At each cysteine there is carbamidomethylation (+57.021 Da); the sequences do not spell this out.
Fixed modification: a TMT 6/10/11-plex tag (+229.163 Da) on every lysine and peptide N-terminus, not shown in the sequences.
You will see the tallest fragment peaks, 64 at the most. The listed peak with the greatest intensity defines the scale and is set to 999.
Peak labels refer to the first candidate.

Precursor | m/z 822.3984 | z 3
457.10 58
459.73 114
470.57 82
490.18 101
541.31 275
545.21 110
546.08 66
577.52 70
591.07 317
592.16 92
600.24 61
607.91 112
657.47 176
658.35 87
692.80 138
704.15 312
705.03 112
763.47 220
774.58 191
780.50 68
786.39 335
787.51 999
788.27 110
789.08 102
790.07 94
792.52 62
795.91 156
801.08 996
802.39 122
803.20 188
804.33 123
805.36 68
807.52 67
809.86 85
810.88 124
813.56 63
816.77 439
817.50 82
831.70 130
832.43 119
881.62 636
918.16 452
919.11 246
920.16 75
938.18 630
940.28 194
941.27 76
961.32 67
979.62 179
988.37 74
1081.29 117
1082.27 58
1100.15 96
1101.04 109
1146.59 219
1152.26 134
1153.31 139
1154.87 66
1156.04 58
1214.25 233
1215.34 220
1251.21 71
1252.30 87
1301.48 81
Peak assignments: 470.57 = y7++ | 490.18 = y3 | 545.21 = b3 | 591.07 = y4 | 592.16 = y4 M+1 | 607.91 = y9++ | 692.80 = y11++ | 704.15 = y5 | 705.03 = y5 M+1 | 763.47 = b11++ | 803.20 = y6 | 804.33 = y6 M+1 | 831.70 = b12++ | 881.62 = b13++ | 918.16 = b6 | 919.11 = b6 M+1 | 938.18 = b14++ | 940.28 = y7 | 941.27 = y7 M+1 | 961.32 = y15++ | 988.37 = b15++ | 1081.29 = b7 | 1152.26 = b8 | 1214.25 = y9 | 1215.34 = y9 M+1
Assignment: EADIMEYAVNCHVITWER [almost certain]
Modifications: only the fixed ones
Monoisotopic mass: 2464.1718 Da
Mass error: +0.6 ppm
Intensity explained: 44%
Bonds covered: 10 of 17
Measured neutral mass: 2464.173 Da

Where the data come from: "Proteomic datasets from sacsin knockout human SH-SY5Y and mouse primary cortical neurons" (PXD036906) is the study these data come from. The sample comes from Mus musculus. The protease here was trypsin. Fragmentation was done with CID. Fragment m/z values are accurate only to about 0.5.